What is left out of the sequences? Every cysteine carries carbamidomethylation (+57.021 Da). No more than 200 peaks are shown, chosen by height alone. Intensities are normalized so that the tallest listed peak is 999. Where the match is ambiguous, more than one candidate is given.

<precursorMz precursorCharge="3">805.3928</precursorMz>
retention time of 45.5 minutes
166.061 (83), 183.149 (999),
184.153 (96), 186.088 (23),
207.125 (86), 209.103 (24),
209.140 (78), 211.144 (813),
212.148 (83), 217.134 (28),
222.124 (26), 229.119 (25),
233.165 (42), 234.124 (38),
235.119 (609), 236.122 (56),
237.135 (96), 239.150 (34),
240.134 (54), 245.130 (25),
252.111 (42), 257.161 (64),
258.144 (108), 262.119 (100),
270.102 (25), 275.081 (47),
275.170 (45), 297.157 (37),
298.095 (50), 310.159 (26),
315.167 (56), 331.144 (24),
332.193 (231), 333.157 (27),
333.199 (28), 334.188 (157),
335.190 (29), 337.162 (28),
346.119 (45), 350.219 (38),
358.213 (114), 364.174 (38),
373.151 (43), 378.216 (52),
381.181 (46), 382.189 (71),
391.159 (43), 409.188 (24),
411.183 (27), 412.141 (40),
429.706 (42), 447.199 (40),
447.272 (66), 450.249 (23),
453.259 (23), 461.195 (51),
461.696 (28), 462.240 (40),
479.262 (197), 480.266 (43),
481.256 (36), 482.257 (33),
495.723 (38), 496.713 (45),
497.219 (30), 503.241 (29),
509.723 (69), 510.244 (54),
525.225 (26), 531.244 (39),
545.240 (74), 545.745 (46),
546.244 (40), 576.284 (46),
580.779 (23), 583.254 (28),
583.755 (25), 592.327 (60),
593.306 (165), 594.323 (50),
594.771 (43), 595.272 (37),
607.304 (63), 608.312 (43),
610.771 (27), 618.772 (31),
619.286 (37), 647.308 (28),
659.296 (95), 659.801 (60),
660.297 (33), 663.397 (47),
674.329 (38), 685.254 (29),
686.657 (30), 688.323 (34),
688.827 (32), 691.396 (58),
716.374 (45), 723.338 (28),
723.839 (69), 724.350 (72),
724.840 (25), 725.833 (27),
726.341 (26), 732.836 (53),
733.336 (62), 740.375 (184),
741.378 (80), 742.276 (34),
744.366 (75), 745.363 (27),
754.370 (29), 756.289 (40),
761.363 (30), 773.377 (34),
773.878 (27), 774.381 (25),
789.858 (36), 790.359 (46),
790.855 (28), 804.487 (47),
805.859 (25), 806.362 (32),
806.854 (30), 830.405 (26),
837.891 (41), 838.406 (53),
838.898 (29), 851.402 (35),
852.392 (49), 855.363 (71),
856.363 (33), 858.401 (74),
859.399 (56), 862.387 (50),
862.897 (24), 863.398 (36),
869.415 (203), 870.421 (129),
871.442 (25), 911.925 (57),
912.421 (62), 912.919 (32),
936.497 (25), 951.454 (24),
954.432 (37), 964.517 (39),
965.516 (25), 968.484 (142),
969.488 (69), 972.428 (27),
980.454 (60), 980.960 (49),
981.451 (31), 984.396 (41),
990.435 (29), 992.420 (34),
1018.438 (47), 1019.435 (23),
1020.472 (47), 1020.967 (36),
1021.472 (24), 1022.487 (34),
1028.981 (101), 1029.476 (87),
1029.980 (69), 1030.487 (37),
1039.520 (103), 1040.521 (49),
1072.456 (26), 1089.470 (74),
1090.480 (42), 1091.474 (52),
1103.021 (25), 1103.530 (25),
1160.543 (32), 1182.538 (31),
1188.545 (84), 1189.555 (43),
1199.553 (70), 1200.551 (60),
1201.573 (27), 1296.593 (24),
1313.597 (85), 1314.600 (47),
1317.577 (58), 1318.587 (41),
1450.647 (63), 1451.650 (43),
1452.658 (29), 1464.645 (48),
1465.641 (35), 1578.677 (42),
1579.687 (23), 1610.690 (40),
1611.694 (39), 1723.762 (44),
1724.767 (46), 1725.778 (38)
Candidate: PLFPHVLCHNCAVEFNFGQK
Confidence in the match: 99%
Modifications: only the fixed ones | Elemental formula: C110H160N30O28S2 | Matched intensity: 69% | Bond coverage: 17 of 19 | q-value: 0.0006 | Protein's organism: Homo sapiens | Neutral mass: 2413.157 Da
Matched peaks: a2 183.149, b2 211.144, int PH 235.119, y3 332.193, y7 869.415, y4 479.262, y6 740.375, y5 593.306, int PHV 334.188, y8 968.484, y7 M+1 870.421, b3 358.213, y2-NH3 258.144, y9 1039.520, y17++ 1028.981, int FN 262.119, a2 M+1 184.153, int HV 237.135, y17++ M+1 1029.476, int PH-CO 207.125, y11 1313.597, b2 M+1 212.148, y6 M+1 741.378, int HV-CO 209.140, int PHVLCH 744.366, int FPH 382.189, y10 1199.553, y17++ M+2 1029.980, b12++ 723.839, y8 M+1 969.488, int PHVL 447.272, y2-H2O 257.161, int PHVLC 607.304, y12 1450.647, y15++ M+1 912.421, y16++ 980.454, b5 592.327, y10 M+1 1200.551, b6 691.396, y15++ 911.925, y3-NH3 315.167, int PH M+1 236.122, y4++ 240.134, y14++ 862.387, int CH 298.095, y16++ M+1 980.960, y7-NH3 852.392, y9 M+1 1040.521, a6 663.397, y17-NH3++ 1020.472, y11 M+1 1314.600, int NC 275.081, y5-NH3 576.284, y14 M+1 1724.767, int NCA 346.119, y2 275.170, y14 1723.762, y4 M+1 480.266, int PHVLC M+1 608.312, y12 M+1 1451.650, int EFN-H2O 373.151, int EFN 391.159, int HN 252.111, b14++ 837.891, int NFGQ 447.199, y4-NH3 462.240, y13 1610.690, int CHN 412.141, b8 964.517, y13 M+1 1611.694, int FN-CO 234.124, int HVL 350.219, y14 M+2 1725.778, y17++ M+3 1030.487, y5++ 297.157, int FPHV 481.256, y17-NH3++ M+1 1020.967, y7-H2O 851.402, b11++ 688.323, y9-NH3 1022.487, b13++ 773.377, b11++ M+1 688.827, y15++ M+2 912.919, y10-NH3 1182.538, int PHV M+1 335.190, y12 M+2 1452.658, int FP-CO 217.134, y3 M+1 333.199, y6-NH3 723.338, int LCH 411.183, b13++ M+1 773.878, int FGQ 333.157, int PHVLCH M+1 745.363, y12++ 725.833, int LCHN 525.225, int FP 245.130, b8 M+1 965.516, b13++ M+2 774.381, int CH-CO 270.102, int VE 229.119, y8-NH3 951.454, int CAV 331.144, y17-NH3++ M+2 1021.472, int FNF 409.188, int GQ 186.088

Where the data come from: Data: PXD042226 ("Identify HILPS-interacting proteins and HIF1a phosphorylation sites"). Taxon: Homo sapiens. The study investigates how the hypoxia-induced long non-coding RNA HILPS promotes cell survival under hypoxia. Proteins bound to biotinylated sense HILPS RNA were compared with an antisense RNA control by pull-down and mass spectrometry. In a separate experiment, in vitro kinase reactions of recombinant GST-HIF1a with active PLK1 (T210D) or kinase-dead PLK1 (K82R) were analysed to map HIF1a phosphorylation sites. Sample details: material: in vitro kinase reaction (recombinant GST-HIF1a); treatment: kinase: PLK1 T210D (active). For digestion, trypsin was used. The measurements used Q Exactive as the mass spectrometer and HCD for fragmentation.